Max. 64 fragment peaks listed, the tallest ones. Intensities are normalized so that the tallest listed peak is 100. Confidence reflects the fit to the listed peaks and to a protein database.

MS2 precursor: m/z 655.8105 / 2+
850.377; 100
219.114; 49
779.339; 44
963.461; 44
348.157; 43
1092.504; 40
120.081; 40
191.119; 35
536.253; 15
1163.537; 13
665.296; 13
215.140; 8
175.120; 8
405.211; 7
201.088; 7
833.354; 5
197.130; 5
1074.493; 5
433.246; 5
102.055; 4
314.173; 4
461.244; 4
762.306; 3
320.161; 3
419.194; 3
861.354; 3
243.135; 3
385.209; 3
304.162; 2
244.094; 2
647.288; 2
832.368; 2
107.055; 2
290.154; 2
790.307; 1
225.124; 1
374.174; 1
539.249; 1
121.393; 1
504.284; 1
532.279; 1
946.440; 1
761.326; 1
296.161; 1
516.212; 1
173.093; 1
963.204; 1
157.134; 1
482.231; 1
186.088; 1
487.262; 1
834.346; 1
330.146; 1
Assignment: FAEIANEMTER - very strong
Calculated monoisotopic mass: 1309.5973 Da; Cleavages seen: 10 of 10; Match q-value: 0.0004; Measured neutral mass: 1309.606 Da; Order not fixed by the main ion series: none
Assignments:
y1	175.120
y2	304.162
y3	405.211
y4	536.253
y5	665.296
y6	779.339
y7	850.377
y8	963.461
y8^2+	482.231
y9	1092.504
y10	1163.537
b2	219.114
b3	348.157
b4	461.244
b5	532.279
y6-18	761.326
y6-17	762.306
y7-18	832.368
y7-17	833.354
y8-17	946.440
y9-18	1074.493
b3-18	330.146
a2	191.119
a3	320.161
a4	433.246
a5	504.284
int AE-28	173.093
int AN	186.088
int AE	201.088
int EI-28	215.140
int EI-18	225.124
int EI	243.135
int NE	244.094
int AEI-18	296.161
int AEI	314.173
int AEIA	385.209
E immonium	102.055
F immonium	120.081

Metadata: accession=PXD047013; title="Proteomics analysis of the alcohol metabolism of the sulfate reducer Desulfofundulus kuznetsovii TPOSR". Sample origin: Desulfofundulus sp. TPOSR. Recorded for this sample: strain: TPOSR (DSM 110707); genome: GCF_011393055.1; material: cells; treatment: methanol (20 mM) as electron donor; time: mid-exponential phase. The sample was digested using trypsin. The measurements used Orbitrap Exploris 480 as the mass spectrometer and HCD for fragmentation.